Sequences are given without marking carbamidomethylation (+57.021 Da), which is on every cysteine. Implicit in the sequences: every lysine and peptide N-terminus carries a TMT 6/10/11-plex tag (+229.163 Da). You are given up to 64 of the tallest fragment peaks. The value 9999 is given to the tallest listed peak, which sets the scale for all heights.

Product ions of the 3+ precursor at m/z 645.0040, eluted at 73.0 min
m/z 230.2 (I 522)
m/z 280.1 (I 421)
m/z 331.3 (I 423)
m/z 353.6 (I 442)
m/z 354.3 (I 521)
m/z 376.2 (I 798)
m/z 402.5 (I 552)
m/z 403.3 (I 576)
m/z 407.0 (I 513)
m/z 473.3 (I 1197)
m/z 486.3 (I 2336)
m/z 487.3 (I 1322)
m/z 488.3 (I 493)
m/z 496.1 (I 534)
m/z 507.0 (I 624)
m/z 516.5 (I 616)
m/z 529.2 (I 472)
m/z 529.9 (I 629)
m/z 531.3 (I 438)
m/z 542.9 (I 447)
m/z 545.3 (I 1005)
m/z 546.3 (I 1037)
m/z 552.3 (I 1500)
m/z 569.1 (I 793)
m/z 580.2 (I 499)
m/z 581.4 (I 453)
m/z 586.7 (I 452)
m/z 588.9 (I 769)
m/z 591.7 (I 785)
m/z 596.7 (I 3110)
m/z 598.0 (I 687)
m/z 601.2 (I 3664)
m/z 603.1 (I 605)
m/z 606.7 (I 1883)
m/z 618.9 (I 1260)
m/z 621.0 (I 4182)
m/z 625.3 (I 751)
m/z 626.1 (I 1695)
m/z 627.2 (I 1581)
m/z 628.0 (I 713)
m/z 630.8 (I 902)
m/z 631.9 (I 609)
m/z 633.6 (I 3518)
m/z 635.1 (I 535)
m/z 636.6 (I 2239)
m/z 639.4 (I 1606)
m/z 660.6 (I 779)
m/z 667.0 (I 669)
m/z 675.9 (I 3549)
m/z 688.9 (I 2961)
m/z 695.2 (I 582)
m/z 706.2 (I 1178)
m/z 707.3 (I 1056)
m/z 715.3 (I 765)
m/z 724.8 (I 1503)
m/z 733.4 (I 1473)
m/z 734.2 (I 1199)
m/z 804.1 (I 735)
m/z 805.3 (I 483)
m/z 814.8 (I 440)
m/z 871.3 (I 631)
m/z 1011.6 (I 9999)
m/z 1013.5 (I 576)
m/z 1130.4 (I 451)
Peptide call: TVDSTPLSVHT[Phospho]PTLR
Posterior probability: 90%
Not ruled out: TVDSTPLS[Phospho]VHTPTLR (10%)
Molecular formula: C78[13C]4H139N21[15N]O29P
Calculated mass: 1931.9920 Da
Intensity explained: 27%
Bonds covered: 6 of 14
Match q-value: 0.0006
From protein: Serine/threonine-protein kinase MRCK alpha (CDC42BPA, Q5VT25)
Location: 982-996
Species: Homo sapiens
Observed mass: 1931.990 Da
Residues whose order the peaks leave open: V2-D3, S4-T5, L7-H10, P12-R15
Peak assignments (best match):
- 601.2: y10²⁺
- 675.9: b11-H3PO4²⁺
- 633.6: b10²⁺
- 486.3: y4
- 639.4: p-H2O³⁺
- 724.8: b11²⁺
- 552.3: y9²⁺
- 733.4: b5
- 706.2: y6-H3PO4
- 545.3: b3
- 331.3: b1

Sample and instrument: Material from Homo sapiens was analysed. Sample details: strain: HEK293T; material: cells; extract: phosphopeptide enrichment (Fe-NTA); fraction: 1. Peptides were produced with trypsin as the protease. The instrument in this experiment was Orbitrap Fusion Lumos; ions were fragmented by CID. Fragment tolerance: 0.5 m/z.